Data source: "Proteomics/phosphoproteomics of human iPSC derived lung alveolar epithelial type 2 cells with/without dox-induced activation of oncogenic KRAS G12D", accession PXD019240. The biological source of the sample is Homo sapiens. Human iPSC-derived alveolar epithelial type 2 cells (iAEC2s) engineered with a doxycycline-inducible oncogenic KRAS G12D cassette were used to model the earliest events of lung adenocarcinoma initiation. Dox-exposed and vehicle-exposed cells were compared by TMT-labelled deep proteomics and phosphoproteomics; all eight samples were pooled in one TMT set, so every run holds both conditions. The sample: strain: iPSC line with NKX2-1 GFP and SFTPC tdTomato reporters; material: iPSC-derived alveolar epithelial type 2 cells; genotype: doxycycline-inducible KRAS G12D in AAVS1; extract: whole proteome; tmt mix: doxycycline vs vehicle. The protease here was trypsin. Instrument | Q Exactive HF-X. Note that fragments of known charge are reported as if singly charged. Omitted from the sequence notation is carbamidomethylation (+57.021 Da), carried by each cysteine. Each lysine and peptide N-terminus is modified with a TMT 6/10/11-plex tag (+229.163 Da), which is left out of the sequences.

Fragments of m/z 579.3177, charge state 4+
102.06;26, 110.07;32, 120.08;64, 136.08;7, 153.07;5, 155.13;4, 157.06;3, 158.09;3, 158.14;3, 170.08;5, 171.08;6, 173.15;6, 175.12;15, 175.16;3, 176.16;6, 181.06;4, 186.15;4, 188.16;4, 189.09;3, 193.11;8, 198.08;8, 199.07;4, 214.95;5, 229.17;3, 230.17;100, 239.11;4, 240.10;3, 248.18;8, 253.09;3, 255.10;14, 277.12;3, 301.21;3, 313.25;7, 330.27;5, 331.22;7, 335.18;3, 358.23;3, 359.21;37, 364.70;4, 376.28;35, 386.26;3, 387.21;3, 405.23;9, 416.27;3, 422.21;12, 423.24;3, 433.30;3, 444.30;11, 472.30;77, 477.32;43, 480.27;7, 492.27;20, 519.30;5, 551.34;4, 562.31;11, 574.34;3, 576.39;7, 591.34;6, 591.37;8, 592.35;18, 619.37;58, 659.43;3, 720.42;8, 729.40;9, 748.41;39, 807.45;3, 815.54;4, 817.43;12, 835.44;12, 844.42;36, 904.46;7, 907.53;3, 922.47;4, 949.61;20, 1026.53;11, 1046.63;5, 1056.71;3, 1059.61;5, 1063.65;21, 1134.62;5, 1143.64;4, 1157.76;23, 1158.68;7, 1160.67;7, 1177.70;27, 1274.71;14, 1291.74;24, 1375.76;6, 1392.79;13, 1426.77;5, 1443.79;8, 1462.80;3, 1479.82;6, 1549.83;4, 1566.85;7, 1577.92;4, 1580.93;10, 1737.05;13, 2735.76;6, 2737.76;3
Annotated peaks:
376.28 → y1 +K
477.32 → y2 +T
592.35 → y3 +D
949.61 → y4 +K
1063.65 → y5 +N
1177.70 → y6 +N
1291.74 → y7 +N
1392.79 → y8 +T
1479.82 → y9 +S
1566.85 → y10 +S
359.21 → b1 +E
472.30 → b2 +L
619.37 → b3 +F
748.41 → b4 +E
835.44 → b5 +S
922.47 → b6 +S
574.34 → y3-18
1046.63 → y5-17
1160.67 → y6-17
1274.71 → y7-17
1375.76 → y8-17
1462.80 → y9-17
1549.83 → y10-17
817.43 → b5-18
904.46 → b6-18
331.22 → a1
444.30 → a2
591.37 → a3
720.42 → a4
807.45 → a5
171.08 → internal-ST-18
189.09 → internal-ST
277.12 → internal-FE
102.06 → E immonium
120.08 → F immonium
230.17 → intact tag
Interpretation: ELFESSTNNNKDTK, 99%
Precursor mass error: -0.2 ppm | Matched intensity: 62% | Cleavages seen: 13 of 13 | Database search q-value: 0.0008 | Measured neutral mass: 2313.242 Da